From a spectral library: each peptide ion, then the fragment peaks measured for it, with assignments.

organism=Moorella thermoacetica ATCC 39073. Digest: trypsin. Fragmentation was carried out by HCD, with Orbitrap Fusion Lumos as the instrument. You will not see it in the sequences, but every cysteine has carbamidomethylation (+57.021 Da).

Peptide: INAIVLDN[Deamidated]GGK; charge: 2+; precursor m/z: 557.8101
120.0811 526
129.1025 327 y1-H2O
136.0759 355
147.1131 301 y1
155.0820 330
157.1340 287
172.1083 234
175.1195 309
182.0932 180
183.0767 177
185.1649 605
186.0879 333
200.1030 255
204.1346 232 y2
213.1603 283
219.1494 999
228.1347 581 b2
244.1079 426
247.1442 302
249.1601 176
254.1503 250
261.1561 478 y3
296.1972 248
299.1714 674 b3
300.0977 310
301.1876 772
332.1995 178
341.1089 213
367.2343 206
376.1835 397 y4
416.2982 237
445.2841 196
457.1896 172
486.3031 314
491.2098 247 y5
496.2522 283
542.2765 225
545.3434 360
570.2771 269
579.8120 180
604.2953 444 y6
643.8425 196
644.3419 243
659.4092 547
660.3686 830
672.3725 352
681.3319 217
687.3514 296
703.3625 745 y7
704.3334 775
773.4530 634
799.4219 206 y8-NH3
802.4598 170
803.3409 174
810.3702 200
816.4468 311 y8
844.4888 645
870.4541 621 y9-NH3
887.4871 304 y9
888.4766 252
902.4248 340
930.5087 201
973.5363 481
1001.5203 217 y10
Probability correct: 99%